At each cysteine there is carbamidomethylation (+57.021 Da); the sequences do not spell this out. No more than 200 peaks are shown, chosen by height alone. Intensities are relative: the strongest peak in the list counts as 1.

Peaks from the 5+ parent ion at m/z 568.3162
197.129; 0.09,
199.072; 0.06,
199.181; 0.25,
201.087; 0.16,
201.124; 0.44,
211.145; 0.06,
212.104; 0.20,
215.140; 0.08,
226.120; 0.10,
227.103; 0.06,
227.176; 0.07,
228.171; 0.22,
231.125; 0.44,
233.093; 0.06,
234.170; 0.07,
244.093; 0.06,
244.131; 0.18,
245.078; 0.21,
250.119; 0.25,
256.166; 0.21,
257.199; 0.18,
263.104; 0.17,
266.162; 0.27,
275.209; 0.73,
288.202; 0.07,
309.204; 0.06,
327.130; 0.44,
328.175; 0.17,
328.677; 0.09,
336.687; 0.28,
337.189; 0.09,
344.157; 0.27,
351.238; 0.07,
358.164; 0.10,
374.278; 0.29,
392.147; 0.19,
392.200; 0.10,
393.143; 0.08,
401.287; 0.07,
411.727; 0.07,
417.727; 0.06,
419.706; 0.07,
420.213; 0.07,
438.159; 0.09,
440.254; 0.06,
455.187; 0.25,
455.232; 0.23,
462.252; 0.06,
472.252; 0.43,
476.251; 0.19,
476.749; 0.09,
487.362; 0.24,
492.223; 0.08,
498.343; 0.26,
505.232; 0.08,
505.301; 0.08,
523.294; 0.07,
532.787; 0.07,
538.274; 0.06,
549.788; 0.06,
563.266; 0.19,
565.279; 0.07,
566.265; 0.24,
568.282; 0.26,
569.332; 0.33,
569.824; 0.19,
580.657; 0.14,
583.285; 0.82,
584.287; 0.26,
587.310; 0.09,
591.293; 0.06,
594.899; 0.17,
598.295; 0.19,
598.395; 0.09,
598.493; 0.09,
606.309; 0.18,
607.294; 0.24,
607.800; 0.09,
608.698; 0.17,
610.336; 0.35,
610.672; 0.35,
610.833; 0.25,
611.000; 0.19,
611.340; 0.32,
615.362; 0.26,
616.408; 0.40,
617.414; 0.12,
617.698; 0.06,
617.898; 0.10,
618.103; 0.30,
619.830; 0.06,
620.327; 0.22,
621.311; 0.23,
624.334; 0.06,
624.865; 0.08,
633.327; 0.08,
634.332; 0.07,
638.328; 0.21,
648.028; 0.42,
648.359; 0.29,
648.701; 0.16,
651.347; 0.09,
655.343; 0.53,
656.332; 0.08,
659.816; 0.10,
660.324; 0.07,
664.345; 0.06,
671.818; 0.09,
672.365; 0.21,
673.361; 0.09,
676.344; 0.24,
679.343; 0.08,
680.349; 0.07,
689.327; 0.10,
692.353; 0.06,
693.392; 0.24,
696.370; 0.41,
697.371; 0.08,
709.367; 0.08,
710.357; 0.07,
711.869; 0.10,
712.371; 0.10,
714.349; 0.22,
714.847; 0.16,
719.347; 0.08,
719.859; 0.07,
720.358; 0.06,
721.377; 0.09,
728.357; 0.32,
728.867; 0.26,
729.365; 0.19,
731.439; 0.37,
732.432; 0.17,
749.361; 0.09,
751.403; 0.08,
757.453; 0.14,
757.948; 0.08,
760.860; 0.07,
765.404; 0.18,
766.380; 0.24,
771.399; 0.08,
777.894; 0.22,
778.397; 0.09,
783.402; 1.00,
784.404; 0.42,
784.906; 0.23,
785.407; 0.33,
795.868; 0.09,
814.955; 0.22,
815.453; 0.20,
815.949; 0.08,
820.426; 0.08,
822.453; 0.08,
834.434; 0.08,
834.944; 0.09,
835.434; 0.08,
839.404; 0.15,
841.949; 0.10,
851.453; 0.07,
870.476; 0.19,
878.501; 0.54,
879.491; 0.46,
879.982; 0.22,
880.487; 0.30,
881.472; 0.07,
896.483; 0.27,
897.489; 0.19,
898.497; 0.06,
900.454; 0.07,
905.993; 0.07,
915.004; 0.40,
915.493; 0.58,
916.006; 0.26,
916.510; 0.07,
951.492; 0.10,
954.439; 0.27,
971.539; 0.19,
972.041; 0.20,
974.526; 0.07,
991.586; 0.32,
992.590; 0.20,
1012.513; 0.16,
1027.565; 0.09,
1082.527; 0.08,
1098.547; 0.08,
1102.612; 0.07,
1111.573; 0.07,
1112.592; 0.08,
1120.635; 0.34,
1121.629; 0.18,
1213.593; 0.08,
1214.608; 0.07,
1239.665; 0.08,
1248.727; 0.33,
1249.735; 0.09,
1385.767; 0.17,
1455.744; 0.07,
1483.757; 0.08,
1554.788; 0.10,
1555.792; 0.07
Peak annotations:
201.124 b2
257.199 y2-H2O
275.209 y2
327.130 PND internal
328.175 b6++
328.677 b6++ iso1
358.164 DEL internal
374.278 y3
392.147 FDE internal
392.200 b7++
455.187 PNDQ internal
487.362 y4
505.232 ELFD internal
505.301 y12+++
523.294 b5-NH3
598.395 y5-H2O
610.336 y15+++
610.672 y15+++ iso1
616.408 y5
617.414 y5 iso1
624.865 y10++
638.328 b6-NH3
648.028 y16+++
648.359 y16+++ iso1
655.343 b6
693.392 y11++
731.439 y6
757.453 y12++
757.948 y12++ iso1
765.404 b7-H2O
766.380 b7-NH3
783.402 b7
784.404 b7 iso1
785.407 b7 iso2
814.955 y13++
815.453 y13++ iso1
815.949 y13++ iso2
870.476 y14-H2O++
878.501 y7
879.491 y14++
896.483 b8
897.489 b8 iso1
898.497 b8 iso2
905.993 y15-H2O++
915.004 y15++
971.539 y16++
972.041 y16++ iso1
991.586 y8
992.590 y8 iso1
1102.612 y9-H2O
1111.573 b19++
1120.635 y9
1121.629 y9 iso1
1248.727 y10
1249.735 y10 iso1
1385.767 y11
Best candidate: SLKPNDQILAEDKHKELFDELVKK [very high]
Error: +3.9 ppm; Bond coverage: 18 of 23; Protein's organism: Homo sapiens; Precursor neutral mass: 2836.545 Da

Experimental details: Sample source (organism): Homo sapiens. The study compares the global phosphoproteomes of two patient-matched colon cancer cell lines, SW480 (primary tumour) and SW620 (lymph node metastasis), to find constitutive signalling changes linked to metastasis. Three replicate samples (A, B, C) were fractionated and enriched for phosphopeptides by IMAC or TiO2, with non-enriched peptide runs also acquired. Sample conditions: material: cultured colon cancer cells; method: Q Exactive LC-MS/MS. Dissociation method: HCD.